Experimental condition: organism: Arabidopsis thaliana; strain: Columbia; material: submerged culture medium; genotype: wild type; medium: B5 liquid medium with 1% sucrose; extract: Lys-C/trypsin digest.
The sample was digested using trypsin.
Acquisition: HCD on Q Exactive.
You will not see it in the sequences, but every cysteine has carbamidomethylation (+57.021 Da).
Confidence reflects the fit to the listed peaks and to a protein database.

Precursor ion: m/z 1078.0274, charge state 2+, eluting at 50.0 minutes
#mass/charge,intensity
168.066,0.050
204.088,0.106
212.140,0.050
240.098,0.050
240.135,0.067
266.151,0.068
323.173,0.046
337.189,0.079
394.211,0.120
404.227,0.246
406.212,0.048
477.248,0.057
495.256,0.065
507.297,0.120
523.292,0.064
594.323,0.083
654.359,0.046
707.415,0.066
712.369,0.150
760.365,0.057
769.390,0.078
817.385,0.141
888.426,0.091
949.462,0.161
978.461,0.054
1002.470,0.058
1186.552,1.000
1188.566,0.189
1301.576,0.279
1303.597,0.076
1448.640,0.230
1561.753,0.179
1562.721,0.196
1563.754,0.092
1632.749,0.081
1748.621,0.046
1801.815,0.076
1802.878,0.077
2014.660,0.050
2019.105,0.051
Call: VTGPPAALFDPSNAGPSGDAGTR 99%
Elemental formula: C92H143N27O33
Calculated monoisotopic mass: 2154.0342 Da
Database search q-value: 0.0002
From protein: Class V chitinase (ChiC, O81862)
Residues: 218-240
Observed mass: 2154.040 Da
Residues whose order the peaks leave open: V1-G3, P4-A6, P11-S12, P16-D19, A20-R23
Assignments:
* 1186.552 = y13
* 1301.576 = y14
* 404.227 = y4
* 1448.640 = y15
* 1561.753 = y16
* 949.462 = y20++
* 817.385 = y9
* 888.426 = y10
* 594.323 = b7
* 1632.749 = y17
* 337.189 = b4-H2O
* 266.151 = int(PPA)
* 240.135 = b3-H2O
* 707.415 = b8
* 523.292 = b6
* 1002.470 = y11
* 760.365 = y8
* 323.173 = int(GPPA)